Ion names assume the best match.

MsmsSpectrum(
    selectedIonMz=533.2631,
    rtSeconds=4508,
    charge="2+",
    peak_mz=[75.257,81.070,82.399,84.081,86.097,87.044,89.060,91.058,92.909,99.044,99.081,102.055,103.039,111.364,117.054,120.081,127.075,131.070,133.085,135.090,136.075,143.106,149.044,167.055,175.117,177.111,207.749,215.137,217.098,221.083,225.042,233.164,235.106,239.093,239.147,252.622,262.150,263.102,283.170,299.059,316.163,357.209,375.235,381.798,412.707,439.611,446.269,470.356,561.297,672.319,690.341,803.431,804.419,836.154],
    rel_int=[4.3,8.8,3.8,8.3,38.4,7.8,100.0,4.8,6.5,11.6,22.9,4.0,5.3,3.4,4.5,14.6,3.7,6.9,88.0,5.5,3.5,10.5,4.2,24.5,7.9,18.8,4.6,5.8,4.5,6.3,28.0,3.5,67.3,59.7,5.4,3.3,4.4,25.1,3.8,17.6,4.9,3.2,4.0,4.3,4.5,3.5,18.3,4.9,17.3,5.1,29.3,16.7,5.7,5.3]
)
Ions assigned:
* 86.097 = imm. L/I
* 102.055 = imm. E
* 120.081 = imm. F
* 175.117 = y1
* 235.106 = a2
* 262.150 = y2
* 263.102 = b2
* 375.235 = y3
* 446.269 = y4
* 561.297 = y5
* 672.319 = y6-H2O
* 690.341 = y6
* 803.431 = y7
Matches:
1. DFLEDALSR [confident]
Modified residues: none
Elemental formula: C46H72N12O17
Monoisotopic mass: 1064.5138 Da
Share of listed intensity explained: 32%
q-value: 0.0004
Source protein: HEPN domain-containing protein (NITMOv2_0577, A0A0K2G7T1)
Organism: Nitrospira moscoviensis

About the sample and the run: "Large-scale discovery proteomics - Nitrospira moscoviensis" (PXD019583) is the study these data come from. Sample origin: Nitrospira moscoviensis. Experimental condition: run type: fraction series; strain: M-1; genome: NZ_CP011801.1; material: cells; medium: NOB mineral salts medium with nitrite; setting: membrane bioreactor, steady state; extract: soluble protein fraction, high pH reversed-phase fractionated; fraction: high pH fraction 3. Peptides were generated by digestion with trypsin. Measurements were performed with Q Exactive as the instrument.